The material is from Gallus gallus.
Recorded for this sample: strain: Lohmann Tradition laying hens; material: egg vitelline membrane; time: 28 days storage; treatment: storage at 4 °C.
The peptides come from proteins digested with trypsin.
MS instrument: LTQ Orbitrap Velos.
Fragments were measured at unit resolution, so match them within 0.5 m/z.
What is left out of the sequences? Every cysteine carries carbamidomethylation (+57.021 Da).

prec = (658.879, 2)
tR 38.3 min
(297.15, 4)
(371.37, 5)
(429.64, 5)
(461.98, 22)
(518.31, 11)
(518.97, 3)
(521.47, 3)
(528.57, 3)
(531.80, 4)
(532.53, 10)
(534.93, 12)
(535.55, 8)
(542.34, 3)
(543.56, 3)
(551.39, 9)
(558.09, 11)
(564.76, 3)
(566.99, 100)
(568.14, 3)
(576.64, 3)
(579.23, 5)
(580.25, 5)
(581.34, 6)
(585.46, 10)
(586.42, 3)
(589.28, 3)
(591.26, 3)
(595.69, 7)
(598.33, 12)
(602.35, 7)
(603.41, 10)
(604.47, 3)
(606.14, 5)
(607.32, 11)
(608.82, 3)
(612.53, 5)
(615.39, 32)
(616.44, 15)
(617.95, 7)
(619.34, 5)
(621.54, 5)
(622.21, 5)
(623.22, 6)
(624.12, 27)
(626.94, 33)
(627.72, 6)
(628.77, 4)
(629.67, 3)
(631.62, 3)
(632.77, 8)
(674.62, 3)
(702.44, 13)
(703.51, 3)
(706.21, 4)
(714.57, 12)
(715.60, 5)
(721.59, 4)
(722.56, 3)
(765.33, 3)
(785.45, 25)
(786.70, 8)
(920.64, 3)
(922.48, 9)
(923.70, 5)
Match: IAPLHAVPM[Oxidation]PVR
Confidence: 99%
Other candidates: none
Modified residues: oxidation on M9
Chemical formula: C60H101N17O14S
Matched intensity: 52%
Cleavages seen: 7 of 11
Precursor neutral mass: 1315.743 Da
Order taken from the database: I1-A2, P3-L4, P10-R12
Identified fragments:
(297.15, 4) ?
(371.37, 5) y3
(429.64, 5) ?
(461.98, 22) y8++
(518.31, 11) y4
(518.97, 3) ?
(521.47, 3) ?
(528.57, 3) ?
(531.80, 4) ?
(532.53, 10) b5
(534.93, 12) ?
(535.55, 8) ?
(542.34, 3) ?
(543.56, 3) ?
(551.39, 9) ?
(558.09, 11) ?
(564.76, 3) ?
(566.99, 100) y10++
(568.14, 3) ?
(576.64, 3) ?
(579.23, 5) ?
(580.25, 5) ?
(581.34, 6) ?
(585.46, 10) b6-H2O
(586.42, 3) b6-H2O iso1
(589.28, 3) ?
(591.26, 3) ?
(595.69, 7) ?
(598.33, 12) y5-NH3
(602.35, 7) ?
(603.41, 10) b6
(604.47, 3) b6 iso1
(606.14, 5) ?
(607.32, 11) ?
(608.82, 3) ?
(612.53, 5) ?
(615.39, 32) y5
(616.44, 15) y5 iso1
(617.95, 7) ?
(619.34, 5) ?
(621.54, 5) ?
(622.21, 5) ?
(623.22, 6) ?
(624.12, 27) ?
(626.94, 33) ?
(627.72, 6) ?
(628.77, 4) ?
(629.67, 3) ?
(631.62, 3) ?
(632.77, 8) ?
(674.62, 3) ?
(702.44, 13) b7
(703.51, 3) b7 iso1
(706.21, 4) ?
(714.57, 12) y6
(715.60, 5) y6 iso1
(721.59, 4) ?
(722.56, 3) ?
(765.33, 3) ?
(785.45, 25) y7
(786.70, 8) ?
(920.64, 3) ?
(922.48, 9) y8
(923.70, 5) ?